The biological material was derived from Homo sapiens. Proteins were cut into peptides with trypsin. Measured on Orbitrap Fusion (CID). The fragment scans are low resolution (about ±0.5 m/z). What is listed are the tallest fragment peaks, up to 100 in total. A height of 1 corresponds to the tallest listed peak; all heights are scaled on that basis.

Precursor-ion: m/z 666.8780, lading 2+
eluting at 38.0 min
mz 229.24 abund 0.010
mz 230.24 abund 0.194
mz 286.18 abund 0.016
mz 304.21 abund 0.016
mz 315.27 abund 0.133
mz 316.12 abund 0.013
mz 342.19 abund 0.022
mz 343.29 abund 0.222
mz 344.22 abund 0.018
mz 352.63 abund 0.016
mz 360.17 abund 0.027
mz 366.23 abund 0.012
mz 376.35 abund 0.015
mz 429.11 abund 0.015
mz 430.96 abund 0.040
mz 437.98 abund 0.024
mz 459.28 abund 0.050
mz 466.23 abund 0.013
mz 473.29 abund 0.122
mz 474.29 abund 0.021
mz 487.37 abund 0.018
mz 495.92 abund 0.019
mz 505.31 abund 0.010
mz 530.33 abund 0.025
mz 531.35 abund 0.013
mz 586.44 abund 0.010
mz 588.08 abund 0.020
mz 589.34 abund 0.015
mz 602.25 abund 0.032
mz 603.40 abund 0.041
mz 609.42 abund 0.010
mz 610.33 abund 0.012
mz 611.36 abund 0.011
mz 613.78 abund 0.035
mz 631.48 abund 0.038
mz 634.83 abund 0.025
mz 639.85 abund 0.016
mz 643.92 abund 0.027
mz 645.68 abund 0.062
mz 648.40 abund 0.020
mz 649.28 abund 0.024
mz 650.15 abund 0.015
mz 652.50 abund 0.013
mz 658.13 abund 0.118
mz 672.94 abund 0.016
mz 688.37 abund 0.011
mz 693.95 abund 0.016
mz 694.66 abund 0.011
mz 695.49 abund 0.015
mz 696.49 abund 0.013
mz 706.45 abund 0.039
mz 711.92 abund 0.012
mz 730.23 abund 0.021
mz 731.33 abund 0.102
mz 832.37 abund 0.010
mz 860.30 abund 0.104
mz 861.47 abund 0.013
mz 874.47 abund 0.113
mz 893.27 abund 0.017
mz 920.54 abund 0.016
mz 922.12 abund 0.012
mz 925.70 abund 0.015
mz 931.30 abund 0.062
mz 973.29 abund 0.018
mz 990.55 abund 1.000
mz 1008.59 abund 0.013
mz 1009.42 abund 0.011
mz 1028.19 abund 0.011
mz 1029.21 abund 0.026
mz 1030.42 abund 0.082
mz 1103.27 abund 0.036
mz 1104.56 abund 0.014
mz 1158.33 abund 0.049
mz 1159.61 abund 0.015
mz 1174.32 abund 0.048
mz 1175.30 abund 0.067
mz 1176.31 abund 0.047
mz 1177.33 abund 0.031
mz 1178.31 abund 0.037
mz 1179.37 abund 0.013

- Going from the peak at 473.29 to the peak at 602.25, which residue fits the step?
  A residue mass of 129.04, that of glutamate (E), matches the observed gap of 128.96.

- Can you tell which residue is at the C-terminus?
  R (arginine).

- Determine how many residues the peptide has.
  Its length is 9 residues.

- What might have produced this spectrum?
  [TMT6plex]-LPYQEAVQR
Estimated confidence: 99%

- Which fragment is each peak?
  a1 at 315.27 | b1 at 343.29 | y4 at 473.29 | y4 isotope at 474.29 | y5 at 602.25 | b3 at 603.40 | p-H2O^2+ at 658.13 | y6 at 730.23 | b4 at 731.33 | b5 at 860.30 | b5 isotope at 861.47 | b6 at 931.30 | y8 at 990.55 | b7 at 1030.42

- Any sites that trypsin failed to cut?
  Missed cleavages: none.

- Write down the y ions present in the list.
  y4, y5, y6 and y8.

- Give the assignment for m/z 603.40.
  It is b3 at m/z 603.40: the first 3 residues (LPY), charge 1+.